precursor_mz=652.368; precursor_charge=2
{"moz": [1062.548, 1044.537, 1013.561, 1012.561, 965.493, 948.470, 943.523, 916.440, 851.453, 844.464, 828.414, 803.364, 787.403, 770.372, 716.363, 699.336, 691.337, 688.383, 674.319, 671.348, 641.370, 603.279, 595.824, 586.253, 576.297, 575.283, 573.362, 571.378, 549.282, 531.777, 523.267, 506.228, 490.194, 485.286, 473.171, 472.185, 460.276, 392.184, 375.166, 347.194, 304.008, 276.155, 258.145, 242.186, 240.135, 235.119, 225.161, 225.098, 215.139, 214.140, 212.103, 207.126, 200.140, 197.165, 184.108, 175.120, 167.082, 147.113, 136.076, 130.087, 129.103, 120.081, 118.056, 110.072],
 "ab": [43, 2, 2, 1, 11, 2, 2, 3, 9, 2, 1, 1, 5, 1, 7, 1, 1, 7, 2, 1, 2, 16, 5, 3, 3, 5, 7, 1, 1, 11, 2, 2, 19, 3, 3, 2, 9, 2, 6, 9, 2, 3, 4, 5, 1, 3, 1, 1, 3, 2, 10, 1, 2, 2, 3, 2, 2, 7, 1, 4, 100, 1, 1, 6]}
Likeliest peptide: IKPNYDIIAEK
Confidence: secure
Elemental formula: C60H98N14O18
Calculated mass: 1302.7184 Da
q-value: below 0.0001
From protein: Outer membrane autotransporter barrel domain protein (HCBAA847_2101, A0AAI8MPF4)
Protein positions: 884-894
Protein's organism: Helicobacter cinaedi
Measured neutral mass: 1302.721 Da
Assigned peaks: y1-H2O = 129.103 | y1-NH3 = 130.087 | Imm-Y = 136.076 | y1 = 147.113 | b2-NH3 = 225.161 | b2 = 242.186 | y2-H2O = 258.145 | y2 = 276.155 | y3 = 347.194 | int(PNY) = 375.166 | int(YDI) = 392.184 | y4 = 460.276 | int(PNYD) = 490.194 | int(NYDI) = 506.228 | y9-NH3 2+ = 523.267 | y9 2+ = 531.777 | y5 = 573.362 | y10 2+ = 595.824 | int(PNYDI) = 603.279 | y6 = 688.383 | int(PNYDII) = 716.363 | b7 = 844.464 | y7 = 851.453 | y8-NH3 = 948.470 | y8 = 965.493 | y9-H2O = 1044.537 | y9 = 1062.548

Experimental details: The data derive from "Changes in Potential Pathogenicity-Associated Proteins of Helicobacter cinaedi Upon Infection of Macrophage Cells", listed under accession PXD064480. The specimen is from Helicobacter cinaedi CCUG 18818 = ATCC BAA-847. Sample details: strain: ATCC BAA-847. The digesting enzyme was trypsin. MS/MS acquired on Q Exactive HF.